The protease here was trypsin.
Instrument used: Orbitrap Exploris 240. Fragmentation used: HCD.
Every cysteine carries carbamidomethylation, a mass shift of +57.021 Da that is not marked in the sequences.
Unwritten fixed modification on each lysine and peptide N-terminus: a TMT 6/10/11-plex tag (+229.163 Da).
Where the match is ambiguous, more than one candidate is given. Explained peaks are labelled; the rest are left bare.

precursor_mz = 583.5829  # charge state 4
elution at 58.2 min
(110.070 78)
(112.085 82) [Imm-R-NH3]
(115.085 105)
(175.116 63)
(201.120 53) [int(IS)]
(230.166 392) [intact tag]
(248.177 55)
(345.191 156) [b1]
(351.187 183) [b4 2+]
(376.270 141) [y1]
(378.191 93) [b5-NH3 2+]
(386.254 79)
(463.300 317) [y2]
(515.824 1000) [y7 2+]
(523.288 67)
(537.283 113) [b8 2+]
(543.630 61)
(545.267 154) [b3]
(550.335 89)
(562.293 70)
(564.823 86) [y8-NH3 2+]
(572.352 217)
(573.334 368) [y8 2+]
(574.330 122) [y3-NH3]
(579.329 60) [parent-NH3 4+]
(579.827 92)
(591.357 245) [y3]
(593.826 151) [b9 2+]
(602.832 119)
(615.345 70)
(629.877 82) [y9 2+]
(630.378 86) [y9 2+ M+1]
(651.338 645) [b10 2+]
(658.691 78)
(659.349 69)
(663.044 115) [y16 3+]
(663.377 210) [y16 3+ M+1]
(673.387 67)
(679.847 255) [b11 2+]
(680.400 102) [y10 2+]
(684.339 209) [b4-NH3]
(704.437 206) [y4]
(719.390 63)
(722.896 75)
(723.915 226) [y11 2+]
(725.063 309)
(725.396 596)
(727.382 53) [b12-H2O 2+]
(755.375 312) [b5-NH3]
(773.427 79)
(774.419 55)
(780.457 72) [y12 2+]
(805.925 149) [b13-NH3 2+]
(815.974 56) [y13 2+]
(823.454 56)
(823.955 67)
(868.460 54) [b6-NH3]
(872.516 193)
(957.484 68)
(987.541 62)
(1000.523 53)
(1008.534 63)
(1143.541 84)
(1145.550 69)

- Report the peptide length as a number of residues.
  It has 17 residues.

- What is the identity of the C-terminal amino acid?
  K = lysine.

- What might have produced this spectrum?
  1) DAERAISTLN(deam)GLRLQSK: high

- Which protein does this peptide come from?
  ELAV-like protein 1 (Elavl1, P70372), residues 73 to 89.

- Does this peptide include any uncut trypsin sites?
  2, on the C-terminal side of R4 and R13.